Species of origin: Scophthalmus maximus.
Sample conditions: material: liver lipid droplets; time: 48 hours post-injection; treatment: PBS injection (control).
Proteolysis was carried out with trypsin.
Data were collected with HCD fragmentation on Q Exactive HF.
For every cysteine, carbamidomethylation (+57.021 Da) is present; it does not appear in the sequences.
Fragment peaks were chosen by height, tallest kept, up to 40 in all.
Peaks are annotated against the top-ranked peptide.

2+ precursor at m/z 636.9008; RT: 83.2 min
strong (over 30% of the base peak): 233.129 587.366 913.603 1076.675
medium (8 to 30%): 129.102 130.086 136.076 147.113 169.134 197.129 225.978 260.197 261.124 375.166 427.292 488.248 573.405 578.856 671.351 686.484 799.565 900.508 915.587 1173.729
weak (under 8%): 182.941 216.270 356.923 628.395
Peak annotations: y1-H2O (129.10), y1-NH3 (130.09), imm. Y (136.08), y1 (147.11), a2 (169.13), b2 (197.13), int(PY-CO) (233.13), y2 (260.20), int(PY) (261.12), int(PYN) (375.17), int(LLSL) (427.29), int(PYNL) (488.25), y5 (573.41), y10-NH3 2+ (578.86), y10 2+ (587.37), prec-NH3 2+ (628.40), y6 (686.48), y7 (799.57), b8 (900.51), y8 (913.60), y9 (1076.68), y10 (1173.73)
Candidate peptides:
* VPYNLLSLLLK - 99%
PTMs: none
Formula: C62H105N13O15
Calculated monoisotopic mass: 1271.7853 Da
Error: +1.4 ppm
Backbone bonds with an ion: 9 of 10
Order not shown by the fragments: S7-L8